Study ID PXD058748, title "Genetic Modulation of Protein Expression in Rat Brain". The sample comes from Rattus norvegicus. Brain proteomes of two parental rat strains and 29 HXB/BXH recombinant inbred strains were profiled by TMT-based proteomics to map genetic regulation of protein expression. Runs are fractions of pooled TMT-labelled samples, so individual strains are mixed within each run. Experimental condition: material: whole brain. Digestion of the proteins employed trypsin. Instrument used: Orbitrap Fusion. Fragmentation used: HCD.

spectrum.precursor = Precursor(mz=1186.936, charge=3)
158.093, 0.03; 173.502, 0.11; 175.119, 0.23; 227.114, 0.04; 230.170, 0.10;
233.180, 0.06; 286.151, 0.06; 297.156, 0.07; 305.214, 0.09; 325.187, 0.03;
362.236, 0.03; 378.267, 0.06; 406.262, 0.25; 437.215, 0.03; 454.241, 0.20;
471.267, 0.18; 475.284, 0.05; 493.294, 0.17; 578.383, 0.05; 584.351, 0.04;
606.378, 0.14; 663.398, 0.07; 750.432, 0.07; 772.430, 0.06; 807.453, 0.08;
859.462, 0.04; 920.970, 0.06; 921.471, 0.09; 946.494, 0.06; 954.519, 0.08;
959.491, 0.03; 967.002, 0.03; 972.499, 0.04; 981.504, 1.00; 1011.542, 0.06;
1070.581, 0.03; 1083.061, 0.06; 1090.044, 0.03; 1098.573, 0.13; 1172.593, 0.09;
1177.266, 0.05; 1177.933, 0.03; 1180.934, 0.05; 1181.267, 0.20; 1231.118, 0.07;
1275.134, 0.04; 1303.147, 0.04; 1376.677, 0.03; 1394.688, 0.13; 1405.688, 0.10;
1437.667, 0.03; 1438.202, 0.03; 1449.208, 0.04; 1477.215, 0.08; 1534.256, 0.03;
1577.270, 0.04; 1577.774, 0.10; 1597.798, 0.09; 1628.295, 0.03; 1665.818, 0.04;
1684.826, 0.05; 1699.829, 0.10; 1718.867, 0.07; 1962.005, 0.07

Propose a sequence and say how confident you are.
[TMTpro]-TSLGSGFGSPSVTDSRPLNPSTYSSSTLPAQR
Confidence: 99%

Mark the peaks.
175.119: y1
471.267: y4
584.351: y5
772.430: y7
859.462: y8
946.494: y9
1394.688: y13
1718.867: y16
1962.005: y18
981.504: y18++
1231.118: y23++
1303.147: y25++
1376.677: y26++
1477.215: y29++
1577.270: y31++
406.262: b1
493.294: b2
606.378: b3
663.398: b4
750.432: b5
807.453: b6
954.519: b7
1011.542: b8
1098.573: b9
1597.798: b14
1684.826: b15
920.970: b16++
1083.061: b19++
158.093: y1-NH3
286.151: y2-NH3
454.241: y4-NH3
972.499: y18-H2O++
475.284: b2-H2O
378.267: a1
578.383: a3
1070.581: a9
1180.934: parent-H2O+++
1181.267: parent-NH3+++
297.156: internal PAQ
325.187: internal PLN
305.214: intact tag
921.471: b16++ isotope
1577.774: y31++ isotope